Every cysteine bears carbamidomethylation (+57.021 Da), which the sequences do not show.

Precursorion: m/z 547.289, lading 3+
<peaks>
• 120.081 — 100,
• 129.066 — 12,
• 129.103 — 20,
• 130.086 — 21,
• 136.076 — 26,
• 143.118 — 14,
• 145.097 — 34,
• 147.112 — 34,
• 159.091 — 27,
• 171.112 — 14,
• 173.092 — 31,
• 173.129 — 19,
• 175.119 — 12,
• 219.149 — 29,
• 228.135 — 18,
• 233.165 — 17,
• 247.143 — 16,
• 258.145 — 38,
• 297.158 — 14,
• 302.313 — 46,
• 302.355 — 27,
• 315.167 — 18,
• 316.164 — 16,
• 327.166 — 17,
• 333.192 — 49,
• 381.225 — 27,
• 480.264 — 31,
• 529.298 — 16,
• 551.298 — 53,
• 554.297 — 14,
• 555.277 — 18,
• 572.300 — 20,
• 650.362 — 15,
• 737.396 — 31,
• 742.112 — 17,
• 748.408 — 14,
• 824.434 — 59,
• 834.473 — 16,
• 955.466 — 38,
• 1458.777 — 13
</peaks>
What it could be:
#1 SGILNSIMSSVAFWK, very strong
Elemental formula: C75H118N18O21S
Precursor neutral mass: 1638.845 Da
Order not shown by the fragments: S1-G2, L4-S6
Ion assignments: imm(F) at 120.08 | y1-H2O at 129.10 | y1-NH3 at 130.09 | int GI-CO at 143.12 | y1 at 147.11 | imm(W) at 159.09 | int GI at 171.11 | int LN at 228.14 | b3 at 258.15 | int LNS-H2O at 297.16 | int LNS at 315.17 | y2-NH3 at 316.16 | y2 at 333.19 | y3 at 480.26 | y4 at 551.30 | b6-H2O at 554.30 | b6-NH3 at 555.28 | b6 at 572.30 | y5 at 650.36 | y6 at 737.40 | y13²⁺ at 748.41 | y7 at 824.43 | y8 at 955.47

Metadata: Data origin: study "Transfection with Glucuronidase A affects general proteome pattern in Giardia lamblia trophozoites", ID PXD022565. The sample was obtained from Giardia duodenalis assemblage B. Sample details: strain: WBC6; material: trophozoites; genotype: wild type (untransfected); medium: modified TYI-S-33. Peptides were generated by digestion with trypsin. Fragmentation by HCD; spectra measured on Q Exactive HF.